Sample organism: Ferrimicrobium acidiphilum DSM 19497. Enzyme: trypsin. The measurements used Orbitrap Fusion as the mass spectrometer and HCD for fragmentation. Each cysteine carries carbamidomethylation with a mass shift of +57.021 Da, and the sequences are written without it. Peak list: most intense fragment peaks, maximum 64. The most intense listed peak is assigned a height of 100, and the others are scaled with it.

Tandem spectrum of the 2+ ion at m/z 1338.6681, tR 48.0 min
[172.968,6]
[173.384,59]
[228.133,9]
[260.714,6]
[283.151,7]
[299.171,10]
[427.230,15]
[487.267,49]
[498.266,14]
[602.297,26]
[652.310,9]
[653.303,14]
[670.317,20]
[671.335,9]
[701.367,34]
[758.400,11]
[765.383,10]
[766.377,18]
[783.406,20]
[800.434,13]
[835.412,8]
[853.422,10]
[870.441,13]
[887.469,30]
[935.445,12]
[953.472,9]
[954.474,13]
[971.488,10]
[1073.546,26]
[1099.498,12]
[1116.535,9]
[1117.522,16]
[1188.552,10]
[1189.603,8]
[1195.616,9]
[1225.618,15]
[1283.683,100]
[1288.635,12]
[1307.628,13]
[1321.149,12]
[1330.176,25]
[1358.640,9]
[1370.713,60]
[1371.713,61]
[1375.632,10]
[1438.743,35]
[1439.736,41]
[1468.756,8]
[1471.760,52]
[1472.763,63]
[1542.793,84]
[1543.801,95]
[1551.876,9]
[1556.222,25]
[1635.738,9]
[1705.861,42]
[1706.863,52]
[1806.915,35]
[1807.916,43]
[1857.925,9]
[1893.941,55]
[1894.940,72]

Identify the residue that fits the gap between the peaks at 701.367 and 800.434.
The step is 99.067; valine (V) has residue mass 99.068 and matches it.

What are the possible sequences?
LNAQAGDLSTYATSPIWSVVDGPWK
Confidence in the match: 99%

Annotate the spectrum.
487.27 [y4], 602.30 [y5 +D], 701.37 [y6 +V], 800.43 [y7 +V], 887.47 [y8 +S], 1073.55 [y9 +W], 1283.68 [y11 +PI], 1370.71 [y12 +S], 1471.76 [y13 +T], 1542.79 [y14 +A], 1705.86 [y15 +Y], 853.42 [y15(2+)], 1806.92 [y16 +T], 1893.94 [y17 +S], 1189.60 [y22(2+)], 228.13 [b2 +LN], 299.17 [b3 +A], 427.23 [b4 +Q], 498.27 [b5 +A], 670.32 [b7 +GD], 783.41 [b8 +L], 870.44 [b9 +S], 971.49 [b10 +T], 652.31 [b7-18], 765.38 [b8-18], 766.38 [b8-17], 953.47 [b10-18], 1116.54 [b11-18], 1117.52 [b11-17], 1188.55 [b12-17], 1288.64 [b13-18], 1375.63 [b14-18], 1330.18 [precursor-17(2+)], 1371.71 [y12 iso1], 1472.76 [y13 iso1], 1543.80 [y14 iso1], 1706.86 [y15 iso1], 1807.92 [y16 iso1], 1894.94 [y17 iso1]

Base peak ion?
That peak, m/z 1283.683, is y11: the last 11 residues (PIWSVVDGPWK), charge 1+.